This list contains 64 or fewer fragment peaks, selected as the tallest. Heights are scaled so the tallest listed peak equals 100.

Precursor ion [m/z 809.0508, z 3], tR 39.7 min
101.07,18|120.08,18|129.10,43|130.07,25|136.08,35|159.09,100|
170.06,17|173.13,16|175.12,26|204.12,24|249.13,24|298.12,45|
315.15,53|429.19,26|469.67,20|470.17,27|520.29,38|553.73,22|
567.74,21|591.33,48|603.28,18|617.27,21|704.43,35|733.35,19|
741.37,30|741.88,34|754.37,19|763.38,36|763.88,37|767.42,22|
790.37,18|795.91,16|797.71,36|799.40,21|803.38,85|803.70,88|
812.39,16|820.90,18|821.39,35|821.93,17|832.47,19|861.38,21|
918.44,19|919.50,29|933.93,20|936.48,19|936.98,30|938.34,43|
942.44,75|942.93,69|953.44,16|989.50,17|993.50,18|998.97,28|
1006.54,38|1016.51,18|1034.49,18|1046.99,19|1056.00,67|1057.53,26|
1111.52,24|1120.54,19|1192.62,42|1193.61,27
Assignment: WQNIGADDPVVWSSQIAPFTR with a calcium ion in place of two protons (+37.947 Da); the site is not settled [90%]
Source protein: succinate dehydrogenase (DEACI_2530, A0A8S0X5Q6)
Location: 483-503
Species: Acididesulfobacillus acetoxydans
Fragment ions:
- y1, 175.12
- y4, 520.29
- y5, 591.33
- y6, 704.43
- y7, 832.47
- y8, 919.50
- y9, 1006.54
- y10, 1192.62
- y14^2+, 820.90
- y17^2+, 942.44
- y18^2+, 998.97
- y19^2+, 1056.00
- b2, 315.15
- b3, 429.19
- b8, 938.34
- y9-NH3, 989.50
- y14-NH3^2+, 812.39
- y17-NH3^2+, 933.93
- y19-H2O^2+, 1046.99
- y20-NH3^2+, 1111.52
- b2-NH3, 298.12
- precursor-NH3^3+, 803.38
- internal FT, 249.13
- Imm-Q, 101.07
- Imm-F, 120.08
- Imm-W, 159.09
- y14^2+ iso1, 821.39

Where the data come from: The sample originates from Acididesulfobacillus acetoxydans. Sample details: strain: DSM 29876; material: cells; medium: anoxic basal medium with glycerol and yeast extract; time: mid-exponential phase; treatment: nitrate as electron acceptor (20 mM nitrate). Peptides were generated by digestion with trypsin. The peptide ions were fragmented by HCD; the mass spectrometer was Orbitrap Exploris 480.